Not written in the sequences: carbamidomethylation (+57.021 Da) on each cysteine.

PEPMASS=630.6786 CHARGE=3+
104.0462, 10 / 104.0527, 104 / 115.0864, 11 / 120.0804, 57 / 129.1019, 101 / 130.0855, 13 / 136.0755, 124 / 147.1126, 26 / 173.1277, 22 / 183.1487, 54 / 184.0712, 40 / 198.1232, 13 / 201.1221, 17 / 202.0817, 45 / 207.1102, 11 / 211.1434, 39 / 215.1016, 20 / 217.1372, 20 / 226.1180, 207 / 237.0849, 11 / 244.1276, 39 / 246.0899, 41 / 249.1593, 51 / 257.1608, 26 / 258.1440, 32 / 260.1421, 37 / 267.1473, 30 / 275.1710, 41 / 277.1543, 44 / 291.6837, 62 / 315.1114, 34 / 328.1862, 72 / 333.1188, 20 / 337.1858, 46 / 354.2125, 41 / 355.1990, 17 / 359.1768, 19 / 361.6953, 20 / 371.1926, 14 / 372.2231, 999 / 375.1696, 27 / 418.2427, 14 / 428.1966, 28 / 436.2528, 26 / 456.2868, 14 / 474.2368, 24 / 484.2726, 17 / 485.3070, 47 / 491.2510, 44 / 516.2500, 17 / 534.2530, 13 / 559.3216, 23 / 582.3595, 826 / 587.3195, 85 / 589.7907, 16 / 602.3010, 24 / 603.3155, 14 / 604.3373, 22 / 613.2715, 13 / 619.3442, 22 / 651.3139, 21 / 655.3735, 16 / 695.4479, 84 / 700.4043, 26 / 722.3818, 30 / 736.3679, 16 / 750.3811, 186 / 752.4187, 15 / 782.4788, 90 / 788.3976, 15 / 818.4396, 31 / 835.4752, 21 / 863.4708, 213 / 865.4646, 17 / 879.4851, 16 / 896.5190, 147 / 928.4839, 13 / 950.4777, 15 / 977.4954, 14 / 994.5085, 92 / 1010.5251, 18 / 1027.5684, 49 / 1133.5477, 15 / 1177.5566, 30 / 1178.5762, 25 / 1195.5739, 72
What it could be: {"MKDVLYLMNSIPLPQK": "secure"}
Bond coverage: 14 of 15 | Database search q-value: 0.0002 | Observed mass: 1889.014 Da | Residues whose order the peaks leave open: M1-K2
Peaks accounted for:
104.0527: immonium M
129.1019: y1-H2O
130.0855: y1-NH3
136.0755: immonium Y
147.1126: y1
173.1277: internal SI-CO
183.1487: internal IP-CO
184.0712: internal NS-H2O
198.1232: internal PQ-CO
201.1221: internal SI
202.0817: internal NS
211.1434: internal IP
215.1016: internal DV
226.1180: internal PQ
244.1276: internal KD
246.0899: internal MN
249.1593: internal LY-CO
257.1608: y2-H2O
258.1440: y2-NH3
260.1421: b2
275.1710: y2
277.1543: internal LY
291.6837: y5²⁺
328.1862: internal DVL
354.2125: y3-H2O
355.1990: y3-NH3
359.1768: internal LMN
372.2231: y3
375.1696: b3
436.2528: internal PLPQ
474.2368: b4
485.3070: y4
491.2510: internal DVLY
582.3595: y5
587.3195: b5
695.4479: y6
750.3811: b6
782.4788: y7
835.4752: a7
863.4708: b7
879.4851: y8-NH3
896.5190: y8
994.5085: b8
1010.5251: y9-NH3
1027.5684: y9
1195.5739: b10

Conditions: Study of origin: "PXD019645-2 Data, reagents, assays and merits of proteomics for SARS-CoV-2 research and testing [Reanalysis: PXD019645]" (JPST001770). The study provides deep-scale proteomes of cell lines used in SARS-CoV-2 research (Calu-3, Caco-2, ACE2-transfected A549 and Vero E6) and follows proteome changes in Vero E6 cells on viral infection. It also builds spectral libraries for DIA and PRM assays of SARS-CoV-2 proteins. The enzyme used for digestion was trypsin. Spectra from Orbitrap Fusion Lumos.